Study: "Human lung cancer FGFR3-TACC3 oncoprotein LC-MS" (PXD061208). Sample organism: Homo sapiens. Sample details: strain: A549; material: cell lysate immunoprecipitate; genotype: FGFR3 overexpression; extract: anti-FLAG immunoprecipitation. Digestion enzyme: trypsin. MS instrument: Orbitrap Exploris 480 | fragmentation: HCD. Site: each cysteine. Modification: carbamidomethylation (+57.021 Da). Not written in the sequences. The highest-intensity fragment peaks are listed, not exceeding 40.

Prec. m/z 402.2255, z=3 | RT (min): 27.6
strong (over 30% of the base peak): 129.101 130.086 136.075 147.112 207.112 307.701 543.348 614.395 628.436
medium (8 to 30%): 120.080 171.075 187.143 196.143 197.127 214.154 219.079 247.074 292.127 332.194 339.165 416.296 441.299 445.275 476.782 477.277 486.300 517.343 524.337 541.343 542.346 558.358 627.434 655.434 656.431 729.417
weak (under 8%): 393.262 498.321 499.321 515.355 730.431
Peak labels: 147.11 (y(1)); 416.30 (y(3)); 517.34 (y(4)); 614.40 (y(5)); 307.70 (y(5)^2+); 729.42 (y(6)); 129.10 (y(1)-H2O); 130.09 (y(1)-NH3); 476.78 (y(8)-H2O^2+); 477.28 (y(8)-NH3^2+); 207.11 (a(2)); 292.13 (internal YQ); 136.08 (imm Y)
What it could be: {"AYQIDPTLRK": "high"}
Modified residues: none
Chemical formula: C54H89N15O16
Calculated mass: 1203.6612 Da
Precursor error: -5.4 ppm
Protein: Activating signal cointegrator 1 complex subunit 3 (ASCC3, Q8N3C0)
Residues: 939-948
Species: Homo sapiens
Measured neutral mass: 1203.655 Da
Order taken from the database: A1-I4, L8-R9